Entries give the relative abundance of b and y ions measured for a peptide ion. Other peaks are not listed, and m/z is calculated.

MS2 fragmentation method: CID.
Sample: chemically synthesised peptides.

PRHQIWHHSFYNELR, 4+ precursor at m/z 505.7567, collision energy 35
175.119	4	y1
196.114	3	b3^2+
209.126	1	y3^2+
254.161	5	b2
260.143	14	b4^2+
266.148	1	y4^2+
273.486	1	b6^3+
288.203	37	y2
316.685	23	b5^2+
347.680	3	y5^2+
355.842	6	y8^3+
364.858	12	b8^3+
391.220	18	b3
393.869	52	b9^3+
401.528	1	y9^3+
409.725	7	b6^2+
417.246	10	y3
421.214	1	y6^2+
442.892	29	b10^3+
463.555	2	y10^3+
464.730	12	y7^2+
478.254	30	b7^2+
497.246	100	b11^3+
501.249	5	y11^3+
519.279	12	b4
531.289	33	y4
533.259	19	y8^2+
535.260	22	b12^3+
546.784	18	b8^2+
589.622	6	y13^3+
590.300	10	b9^2+
601.789	7	y9^2+
615.969	3	b14^3+
632.363	7	b5
663.834	21	b10^2+
694.352	46	y5
694.828	46	y10^2+
745.365	13	b11^2+
751.370	4	y11^2+
802.387	11	b12^2+
815.400	3	y12^2+
818.442	2	b6
841.420	14	y6
866.908	2	b13^2+
928.452	8	y7
955.501	2	b7
1065.511	3	y8
1092.560	1	b8
1179.592	1	b9

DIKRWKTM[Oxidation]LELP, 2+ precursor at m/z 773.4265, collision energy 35
229.118	1	b2
229.155	1	y2
357.213	1	b3
358.197	1	y3
414.248	1	b6^2+
424.233	1	y7^2+
471.281	1	y4
513.314	1	b4
517.273	1	y8^2+
538.289	1	b8^2+
594.832	4	b9^2+
595.324	4	y9^2+
618.317	2	y5
659.353	13	b10^2+
659.371	13	y10^2+
699.394	3	b5
715.895	100	b11^2+
715.913	100	y11^2+
719.364	4	y6
827.489	3	b6
847.459	1	y7
928.536	1	b7
1033.539	1	y8
1075.572	1	b8
1188.656	1	b9
1189.640	1	y9
1317.698	1	b10
1317.735	1	y10
1430.782	1	b11
1430.819	1	y11

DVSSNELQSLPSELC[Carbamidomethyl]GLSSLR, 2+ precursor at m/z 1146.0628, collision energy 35
375.235	1	y3
389.167	1	b4
462.267	3	y4
503.210	1	b5
561.285	1	y10^2+
575.351	1	y5
632.252	5	b6
632.373	5	y6
666.353	1	y12^2+
745.336	3	b7
792.403	7	y7
830.440	1	y15^2+
873.395	3	b8
905.487	8	y8
951.983	1	y17^2+
960.427	4	b9
995.499	1	y18^2+
1034.530	2	y9
1073.511	21	b10
1088.549	4	y20^2+
1121.562	2	y10
1170.564	1	b11
1218.615	100	y11
1257.596	1	b12
1331.699	9	y12
1386.638	2	b13
1418.731	14	y13
1499.722	2	b14
1546.789	5	y14
1659.753	3	b15
1659.873	3	y15
1716.775	1	b16
1788.916	1	y16
1829.859	1	b17
1902.959	1	y17
1916.891	1	b18
1989.991	1	y18

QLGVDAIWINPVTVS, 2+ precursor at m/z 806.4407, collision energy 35
242.150	1	b2
299.171	1	b3
306.166	4	y3
398.240	3	b4
405.234	2	y4
502.287	24	y5
513.267	3	b5
584.304	7	b6
616.330	70	y6
697.388	99	b7
729.414	12	y7
883.467	14	b8
915.493	99	y8
996.551	100	b9
1028.578	3	y9
1099.615	2	y10
1110.594	36	b10
1207.647	1	b11
1214.642	1	y11
1306.715	17	b12
1313.710	1	y12
1370.731	1	y13
1407.763	8	b13
1483.816	1	y14

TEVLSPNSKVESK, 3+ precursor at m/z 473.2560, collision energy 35
147.113	1	y1
231.098	18	b2
234.145	3	y2
295.679	1	y5^2+
330.166	6	b3
339.195	1	y6^2+
363.187	1	y3
443.250	2	b4
444.743	5	y8^2+
478.756	1	b9^2+
488.259	14	y9^2+
528.290	1	b10^2+
530.282	1	b5
544.801	37	y10^2+
590.351	1	y5
594.335	100	y11^2+
627.335	1	b6
636.328	1	b12^2+
658.856	4	y12^2+
677.383	1	y6
741.378	1	b7
791.426	1	y7
828.410	1	b8
888.479	1	y8
956.505	1	b9
975.511	1	y9
1055.573	1	b10
1088.595	1	y10

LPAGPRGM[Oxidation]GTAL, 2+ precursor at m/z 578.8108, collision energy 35
203.139	5	y2
211.144	7	b2
282.181	7	b3
304.187	1	y3
325.193	1	b7^2+
339.203	2	b4
361.187	1	y7^2+
361.208	1	y4
409.713	1	y8^2+
427.221	1	b9^2+
436.255	1	b5
438.224	3	y9^2+
473.742	6	y10^2+
477.745	20	b10^2+
508.244	2	y5
513.263	90	b11^2+
522.269	100	y11^2+
565.265	4	y6
592.357	3	b6
649.378	1	b7
721.366	1	y7
796.413	4	b8
818.419	6	y8
853.435	1	b9
875.440	15	y9
946.477	13	y10
954.483	7	b10
1025.520	6	b11
1043.530	3	y11

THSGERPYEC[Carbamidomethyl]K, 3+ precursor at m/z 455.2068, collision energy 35
147.113	1	y1
154.075	1	y2^2+
239.114	17	b2
307.143	10	y2
326.146	2	b3
334.659	3	b6^2+
348.655	4	y5^2+
383.167	1	b4
383.186	1	b7^2+
426.705	3	y6^2+
436.186	5	y3
491.227	1	y7^2+
512.210	2	b5
519.737	21	y8^2+
529.239	15	b9^2+
563.253	100	y9^2+
599.249	1	y4
609.254	7	b10^2+
631.783	2	y10^2+
668.311	1	b6
696.302	3	y5
765.364	1	b7
852.403	1	y6
981.446	1	y7
1038.467	1	y8
1057.470	1	b9